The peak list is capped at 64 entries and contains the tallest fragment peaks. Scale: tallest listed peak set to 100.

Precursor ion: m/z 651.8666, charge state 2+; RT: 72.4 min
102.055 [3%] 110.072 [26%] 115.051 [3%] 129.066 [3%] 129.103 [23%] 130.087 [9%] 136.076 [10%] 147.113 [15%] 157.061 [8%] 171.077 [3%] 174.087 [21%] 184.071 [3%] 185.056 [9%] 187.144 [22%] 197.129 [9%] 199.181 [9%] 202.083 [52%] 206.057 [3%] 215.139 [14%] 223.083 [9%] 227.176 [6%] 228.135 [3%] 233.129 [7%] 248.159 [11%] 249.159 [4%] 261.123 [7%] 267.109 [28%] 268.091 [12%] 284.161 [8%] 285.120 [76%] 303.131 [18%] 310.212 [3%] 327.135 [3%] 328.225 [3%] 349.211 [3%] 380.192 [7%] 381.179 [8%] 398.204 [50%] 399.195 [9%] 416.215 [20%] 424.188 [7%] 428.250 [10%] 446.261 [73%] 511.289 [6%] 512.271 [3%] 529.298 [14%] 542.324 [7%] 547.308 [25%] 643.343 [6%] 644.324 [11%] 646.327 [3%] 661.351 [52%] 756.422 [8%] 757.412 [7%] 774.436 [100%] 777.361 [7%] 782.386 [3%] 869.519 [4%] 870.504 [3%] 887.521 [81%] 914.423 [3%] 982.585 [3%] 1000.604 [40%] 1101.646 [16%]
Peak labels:
774.436	y7
887.521	y8
285.120	b3-H2O
446.261	y4
661.351	y6
202.083	b2
398.204	b4-H2O
1000.604	y9
547.308	y5
129.103	y1-H2O
187.144	int. TL-CO
174.087	a2
416.215	b4
303.131	b3
1101.646	y10
147.113	y1
529.298	b5
215.139	int. TL
248.159	y2
644.324	y6-NH3
428.250	y4-H2O
185.056	b2-NH3
130.087	y1-NH3
199.181	int. LI-CO
197.129	int. TL-H2O
756.422	b7
542.324	y10-H2O^2+
757.412	y7-NH3
227.176	int. LI
511.289	b5-H2O
349.211	y3
228.135	int. LN
310.212	int. TLI-H2O
512.271	b5-NH3
982.585	y9-H2O
184.071	b2-H2O
328.225	int. TLI
Shortlist: {"NSTLILNTPTTK": "high, 99%"}
Elemental formula: C56H99N15O20
Theoretical neutral mass: 1301.7191 Da
Precursor error: -0.3 ppm
Share of listed intensity explained: 81%
Backbone bonds with an ion: 10 of 11
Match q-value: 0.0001
Neutral mass: 1301.719 Da

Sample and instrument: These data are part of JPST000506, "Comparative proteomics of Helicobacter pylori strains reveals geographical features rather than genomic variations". Recorded for this sample: organism: Helicobacter pylori. Protease for the digest: trypsin.